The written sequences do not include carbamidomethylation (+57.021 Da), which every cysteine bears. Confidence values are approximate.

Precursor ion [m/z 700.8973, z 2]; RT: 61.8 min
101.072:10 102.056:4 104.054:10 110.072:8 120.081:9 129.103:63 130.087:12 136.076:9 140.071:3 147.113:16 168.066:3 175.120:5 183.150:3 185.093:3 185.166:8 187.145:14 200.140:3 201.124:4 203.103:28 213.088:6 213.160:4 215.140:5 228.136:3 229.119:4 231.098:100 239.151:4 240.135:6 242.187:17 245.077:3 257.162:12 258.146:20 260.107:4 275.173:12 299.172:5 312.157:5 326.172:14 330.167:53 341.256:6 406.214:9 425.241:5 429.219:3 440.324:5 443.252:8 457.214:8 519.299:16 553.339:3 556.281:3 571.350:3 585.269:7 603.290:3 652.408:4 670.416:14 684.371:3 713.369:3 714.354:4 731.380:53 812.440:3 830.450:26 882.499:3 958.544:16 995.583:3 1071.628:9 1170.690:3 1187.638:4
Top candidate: TEVLKVPDLMQK
P(correct): 0.99
Chemical formula: C62H109N15O19S; Cleavages seen: 9 of 11; Source protein: Exonuclease SbcC (KsCSTR_07100, Q1PZM2); Species: Kuenenia stuttgartiensis; Precursor neutral mass: 1399.780 Da; Stretches of unproven order: T1-E2, P7-D8
Ion assignments:
101.072 immonium Q
102.056 immonium E
104.054 immonium M
129.103 y1-H2O
130.087 y1-NH3
147.113 y1
185.166 internal VL-CO
201.124 internal EV-CO
203.103 a2
213.088 b2-H2O
213.160 internal VL
229.119 internal EV
231.098 b2
242.187 internal LK
257.162 y2-H2O
258.146 y2-NH3
260.107 internal MQ
275.173 y2
312.157 b3-H2O
326.172 internal PDL
330.167 b3
341.256 internal VLK
406.214 y3
425.241 b4-H2O
440.324 internal VLKV
443.252 b4
457.214 internal PDLM
519.299 y4
553.339 b5-H2O
571.350 b5
585.269 internal PDLMQ
652.408 b6-H2O
670.416 b6
713.369 y6-H2O
714.354 y6-NH3
731.380 y6
812.440 y7-H2O
830.450 y7
882.499 b8
958.544 y8
995.583 b9
1071.628 y9
1170.690 y10

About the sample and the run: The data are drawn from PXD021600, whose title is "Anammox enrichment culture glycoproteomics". Species listed for the study: Candidatus Kuenenia stuttgartensis and Candidatus Brocadia sapporoensis. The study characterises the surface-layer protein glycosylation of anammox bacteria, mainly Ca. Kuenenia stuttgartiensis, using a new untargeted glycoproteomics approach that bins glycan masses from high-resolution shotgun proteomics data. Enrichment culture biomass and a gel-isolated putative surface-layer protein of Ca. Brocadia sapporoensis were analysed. Conditions of this sample: material: enrichment culture biomass. Digested with trypsin. Instrument and fragmentation method: Q Exactive, HCD.